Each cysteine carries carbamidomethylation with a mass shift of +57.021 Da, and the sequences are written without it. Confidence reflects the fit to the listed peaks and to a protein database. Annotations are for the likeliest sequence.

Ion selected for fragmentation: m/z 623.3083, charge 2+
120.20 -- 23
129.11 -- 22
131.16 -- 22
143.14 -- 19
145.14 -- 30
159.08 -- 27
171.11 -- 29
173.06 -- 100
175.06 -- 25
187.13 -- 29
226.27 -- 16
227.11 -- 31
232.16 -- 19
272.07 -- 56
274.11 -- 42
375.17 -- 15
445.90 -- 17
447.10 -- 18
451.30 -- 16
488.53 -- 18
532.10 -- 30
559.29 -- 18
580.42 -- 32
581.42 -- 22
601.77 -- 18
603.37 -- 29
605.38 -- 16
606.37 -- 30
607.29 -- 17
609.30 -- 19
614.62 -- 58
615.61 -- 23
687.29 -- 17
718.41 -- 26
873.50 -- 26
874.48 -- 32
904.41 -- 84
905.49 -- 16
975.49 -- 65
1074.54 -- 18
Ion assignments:
m/z 614.62: p-H2O^2
m/z 274.11: b3
m/z 159.08: b2
m/z 873.50: y8
m/z 175.06: y1
m/z 131.16: a2
m/z 559.29: y5 or b6
m/z 687.29: y6 or b7
m/z 375.17: y3
Possible sequences: {"SADVDAQLAAER": 0.99}
Chemical formula: C50H84N16O21 | Calculated mass: 1244.5997 Da | Bond coverage: 5 of 11 | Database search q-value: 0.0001 | Precursor neutral mass: 1244.602 Da

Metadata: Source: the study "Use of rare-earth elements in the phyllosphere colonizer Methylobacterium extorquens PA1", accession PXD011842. Sampled organism(s): Methylorubrum extorquens PA1. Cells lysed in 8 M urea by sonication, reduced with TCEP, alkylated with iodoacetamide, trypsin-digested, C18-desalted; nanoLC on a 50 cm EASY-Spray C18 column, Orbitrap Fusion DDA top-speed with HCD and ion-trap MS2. Sample details: strain: PA1; material: bacterial cells; setting: in planta (Arabidopsis thaliana phyllosphere). Protein digestion was performed with trypsin. How were the spectra acquired? On Orbitrap Fusion, using HCD. Fragments were measured at unit resolution, so match them within 0.5 m/z.